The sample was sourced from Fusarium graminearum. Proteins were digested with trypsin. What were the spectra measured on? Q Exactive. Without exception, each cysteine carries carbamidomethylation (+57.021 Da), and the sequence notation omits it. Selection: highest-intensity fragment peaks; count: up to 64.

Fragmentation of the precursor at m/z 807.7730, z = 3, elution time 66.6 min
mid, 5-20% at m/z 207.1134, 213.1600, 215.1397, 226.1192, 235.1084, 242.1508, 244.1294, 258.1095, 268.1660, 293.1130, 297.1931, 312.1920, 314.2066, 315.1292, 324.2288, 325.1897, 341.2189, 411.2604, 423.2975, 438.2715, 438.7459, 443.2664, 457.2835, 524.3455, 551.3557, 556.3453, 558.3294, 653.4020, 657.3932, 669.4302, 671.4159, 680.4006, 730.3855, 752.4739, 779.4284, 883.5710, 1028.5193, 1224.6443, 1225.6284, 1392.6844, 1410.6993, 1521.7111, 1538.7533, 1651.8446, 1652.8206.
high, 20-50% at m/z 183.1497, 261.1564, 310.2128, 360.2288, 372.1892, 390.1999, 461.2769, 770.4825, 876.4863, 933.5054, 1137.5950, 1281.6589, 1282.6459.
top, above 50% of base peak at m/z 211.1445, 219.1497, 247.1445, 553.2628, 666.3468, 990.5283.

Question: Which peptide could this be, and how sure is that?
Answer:
  FVLTPIVIQEGSFGGPIIYENK [near certain]

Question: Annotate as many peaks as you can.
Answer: 183.15 [internal-PI-CO] | 207.11 [internal-SF-CO] | 211.14 [internal-PI] | 213.16 [internal-VL] | 215.14 [internal-LT] | 219.15 [a2] | 235.11 [internal-SF] | 242.15 [internal-IQ] | 244.13 [y2-NH3] | 247.14 [b2] | 258.11 [internal-QE] | 261.16 [y2] | 268.17 [internal-GPI] | 293.11 [internal-YE] | 310.21 [internal-PIV] | 312.19 [internal-LTP] | 314.21 [internal-VLT] | 315.13 [internal-QEG] | 324.23 [internal-PII] | 325.19 [internal-GGPI] | 341.22 [internal-VIQ] | 360.23 [b3] | 372.19 [y3-H2O] | 390.20 [y3] | 411.26 [internal-VLTP] | 423.30 [internal-PIVI] | 438.75 [y7++] | 443.27 [b4-H2O] | 461.28 [b4] | 551.36 [internal-PIVIQ] | 553.26 [y4] | 558.33 [b5] | 653.40 [b6-H2O] | 666.35 [y5] | 671.42 [b6] | 680.40 [internal-PIVIQE] | 752.47 [b7-H2O] | 770.48 [b7] | 779.43 [y6] | 876.49 [y7] | 883.57 [b8] | 933.51 [y8] | 990.53 [y9] | 1137.60 [y10] | 1281.66 [y12] | 1392.68 [y13-H2O] | 1410.70 [y13] | 1538.75 [y14] | 1651.84 [y15]

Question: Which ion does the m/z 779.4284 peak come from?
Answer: mz=779.4284; ion=y6; description=the last 6 residues (IIYENK), charge 1+

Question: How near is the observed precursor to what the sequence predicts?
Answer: Theoretical m/z = 807.7737, thus error = -0.8 ppm.

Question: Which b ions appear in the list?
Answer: b2, b3, b4, b5, b6, b7 and b8.

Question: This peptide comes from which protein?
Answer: Brix domain-containing protein (FUG_LOCUS72809, A0A4U9EJ94, Gibberella zeae), residues 229 to 250.